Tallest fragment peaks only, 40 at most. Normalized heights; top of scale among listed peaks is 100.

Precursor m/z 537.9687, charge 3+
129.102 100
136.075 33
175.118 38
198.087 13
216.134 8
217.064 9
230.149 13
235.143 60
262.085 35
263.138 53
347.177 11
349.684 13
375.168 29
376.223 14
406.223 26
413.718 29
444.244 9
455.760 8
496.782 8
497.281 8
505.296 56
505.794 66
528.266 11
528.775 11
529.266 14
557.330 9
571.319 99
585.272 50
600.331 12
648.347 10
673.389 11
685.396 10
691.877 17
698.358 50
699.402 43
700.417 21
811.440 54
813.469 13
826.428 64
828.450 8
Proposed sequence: TKIDSKIPEGPVAEK
Confidence in the match: 90%
Other contenders: nothing close
Modified residues: none; Monoisotopic mass: 1610.8879 Da; Precursor mass error: -2.3 ppm; Share of listed intensity explained: 22%; Backbone bonds with an ion: 4 of 14; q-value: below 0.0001; Measured neutral mass: 1610.884 Da; Residues whose order the peaks leave open: T1-K2, I3-K6, P8-E9, G10-K15
Matched peaks: 129.102 y1-H2O, 230.149 b2, 413.718 y8++, 528.266 b5-NH3, 600.331 y6, 673.389 b6, 691.877 y13++, 826.428 y8

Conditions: Proteolytic enzyme: trypsin. For these measurements the instrument was Orbitrap Exploris 480 and fragmentation was done by HCD.